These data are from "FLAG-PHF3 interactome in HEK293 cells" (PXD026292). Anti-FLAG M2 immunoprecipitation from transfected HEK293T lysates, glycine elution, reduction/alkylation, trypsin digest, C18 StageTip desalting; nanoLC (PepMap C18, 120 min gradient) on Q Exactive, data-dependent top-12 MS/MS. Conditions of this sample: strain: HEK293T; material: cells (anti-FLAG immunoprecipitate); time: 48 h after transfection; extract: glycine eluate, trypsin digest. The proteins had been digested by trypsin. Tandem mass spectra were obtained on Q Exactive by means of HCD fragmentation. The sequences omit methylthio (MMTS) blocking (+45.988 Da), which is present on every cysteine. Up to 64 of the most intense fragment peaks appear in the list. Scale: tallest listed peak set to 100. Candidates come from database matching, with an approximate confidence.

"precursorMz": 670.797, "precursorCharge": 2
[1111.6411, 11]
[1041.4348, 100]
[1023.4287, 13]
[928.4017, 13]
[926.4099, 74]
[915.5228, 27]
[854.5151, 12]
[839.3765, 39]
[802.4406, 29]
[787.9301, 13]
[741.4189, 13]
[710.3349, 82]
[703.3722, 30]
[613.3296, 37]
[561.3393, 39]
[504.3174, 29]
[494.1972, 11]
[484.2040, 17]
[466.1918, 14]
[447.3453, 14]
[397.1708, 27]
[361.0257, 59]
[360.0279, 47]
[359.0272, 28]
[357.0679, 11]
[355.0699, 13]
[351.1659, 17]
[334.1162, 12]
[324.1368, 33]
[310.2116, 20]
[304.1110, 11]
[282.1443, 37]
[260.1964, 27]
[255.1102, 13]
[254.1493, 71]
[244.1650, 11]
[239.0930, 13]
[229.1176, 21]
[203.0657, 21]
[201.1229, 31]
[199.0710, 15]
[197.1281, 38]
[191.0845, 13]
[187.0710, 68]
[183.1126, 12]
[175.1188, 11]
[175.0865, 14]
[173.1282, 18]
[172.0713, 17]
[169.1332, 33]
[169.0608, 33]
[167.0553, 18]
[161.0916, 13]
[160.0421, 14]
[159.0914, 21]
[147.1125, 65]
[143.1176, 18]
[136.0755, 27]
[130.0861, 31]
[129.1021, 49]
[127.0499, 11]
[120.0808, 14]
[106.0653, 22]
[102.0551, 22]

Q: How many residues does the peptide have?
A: Residues: 12.

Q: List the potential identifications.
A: {"EGIDSECGPFIK": 0.99}

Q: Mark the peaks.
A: 102.0551: a1, 120.0808: imm. F, 129.1021: y1-H2O, 130.0861: y1-NH3, 147.1125: y1, 169.0608: b2-H2O, 187.0710: b2, 201.1229: int. ID-CO, 203.0657: int. DS, 229.1176: int. ID, 260.1964: y2, 282.1443: b3-H2O, 397.1708: b4-H2O, 484.2040: b5-H2O, 504.3174: y4, 561.3393: y5, 710.3349: y6, 839.3765: y7, 926.4099: y8, 1023.4287: y9-H2O, 1041.4348: y9

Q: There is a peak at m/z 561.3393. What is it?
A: mz=561.3393; ion=y5; description=the last 5 residues (GPFIK), charge 1+

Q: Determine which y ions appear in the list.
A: y1, y2, y4, y5, y6, y7, y8 and y9.